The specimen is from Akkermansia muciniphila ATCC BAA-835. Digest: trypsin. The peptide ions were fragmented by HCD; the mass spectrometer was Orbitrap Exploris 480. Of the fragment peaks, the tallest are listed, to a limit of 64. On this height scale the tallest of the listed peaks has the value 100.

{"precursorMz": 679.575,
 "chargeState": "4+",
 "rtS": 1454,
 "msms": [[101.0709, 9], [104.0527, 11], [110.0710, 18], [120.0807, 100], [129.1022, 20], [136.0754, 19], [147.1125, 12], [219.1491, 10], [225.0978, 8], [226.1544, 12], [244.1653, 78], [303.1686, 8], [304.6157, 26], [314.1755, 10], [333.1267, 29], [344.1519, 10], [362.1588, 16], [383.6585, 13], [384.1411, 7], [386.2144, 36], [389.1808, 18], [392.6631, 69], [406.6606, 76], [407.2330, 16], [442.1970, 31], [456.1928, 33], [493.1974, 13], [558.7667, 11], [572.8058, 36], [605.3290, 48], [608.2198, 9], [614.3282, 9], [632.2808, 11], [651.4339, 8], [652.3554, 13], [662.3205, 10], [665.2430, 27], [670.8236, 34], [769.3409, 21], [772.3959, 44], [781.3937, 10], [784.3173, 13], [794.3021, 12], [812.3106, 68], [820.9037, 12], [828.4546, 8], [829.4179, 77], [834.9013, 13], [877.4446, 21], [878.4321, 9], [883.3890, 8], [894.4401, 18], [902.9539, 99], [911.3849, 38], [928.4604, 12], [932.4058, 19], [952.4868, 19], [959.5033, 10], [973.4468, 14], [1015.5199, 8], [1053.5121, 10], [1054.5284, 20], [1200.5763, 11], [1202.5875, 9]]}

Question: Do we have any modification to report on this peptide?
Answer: Yes, specifically deamidation on N5.

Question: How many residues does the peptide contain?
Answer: It contains 24 residues.

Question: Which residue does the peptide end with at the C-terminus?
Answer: Lysine [K].

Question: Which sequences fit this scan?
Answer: HSHMN[Deamidated]GFVFNGQRPLDGSQPTYPK (firm)

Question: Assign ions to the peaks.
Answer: 147.1125 y1, 244.1653 y2, 407.2330 y3, 605.3290 y5, 303.1686 y5^2, 877.4446 y8, 772.3959 y14^2, 829.4179 y15^2, 902.9539 y16^2, 952.4868 y17^2, 1054.5284 y19^2, 225.0978 b2, 362.1588 b3, 493.1974 b4, 608.2198 b5, 304.6157 b5^2, 665.2430 b6, 333.1267 b6^2, 812.3106 b7, 406.6606 b7^2, 911.3849 b8, 456.1928 b8^2, 129.1022 y1-H2O, 226.1544 y2-H2O, 820.9037 y15-NH3^2, 894.4401 y16-NH3^2, 794.3021 b7-H2O, 784.3173 a7, 883.3890 a8, 101.0709 imm Q, 104.0527 imm M, 110.0710 imm H, 120.0807 imm F, 136.0754 imm Y

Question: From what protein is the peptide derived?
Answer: Sulfatase (Amuc_1074, B2UR15), residues 93 to 116.

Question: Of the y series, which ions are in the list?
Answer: y1, y2, y3, y5, y8, y14, y15, y16, y17 and y19.

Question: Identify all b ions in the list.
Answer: b2, b3, b4, b5, b6, b7 and b8.